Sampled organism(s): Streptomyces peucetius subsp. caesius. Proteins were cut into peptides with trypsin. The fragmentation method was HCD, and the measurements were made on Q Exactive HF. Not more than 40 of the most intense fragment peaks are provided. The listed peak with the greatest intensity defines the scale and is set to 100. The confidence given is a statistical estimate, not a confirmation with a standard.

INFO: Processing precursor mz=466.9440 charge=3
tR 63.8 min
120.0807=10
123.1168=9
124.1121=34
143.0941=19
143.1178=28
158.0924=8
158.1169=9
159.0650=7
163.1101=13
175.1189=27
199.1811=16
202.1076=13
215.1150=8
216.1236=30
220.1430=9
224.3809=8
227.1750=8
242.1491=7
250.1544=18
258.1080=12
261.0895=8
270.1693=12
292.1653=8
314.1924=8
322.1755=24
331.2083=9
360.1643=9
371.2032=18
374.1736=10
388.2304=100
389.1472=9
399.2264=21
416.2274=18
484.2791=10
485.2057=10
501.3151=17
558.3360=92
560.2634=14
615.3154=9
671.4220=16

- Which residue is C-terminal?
  Arginine, written R.

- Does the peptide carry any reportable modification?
  Modifications to report: none.

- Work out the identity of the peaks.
  y1-NH3 (158.0924); y1 (175.1189); a2 (199.1811); b2 (227.1750); LQ internal (242.1491); QE internal (258.1080); EM internal (261.0895); y3 (331.2083); y4-NH3 (371.2032); EML internal (374.1736); y4 (388.2304); QEM internal (389.1472); b4 (484.2791); y5 (501.3151); y6 (558.3360); b5 (615.3154); y7 (671.4220)

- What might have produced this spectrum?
  LLQEMLLGIGGVR, 0.99

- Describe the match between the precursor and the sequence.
  The computed m/z is 466.9428; the error is therefore +2.7 ppm.

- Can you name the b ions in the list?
  b2, b4 and b5.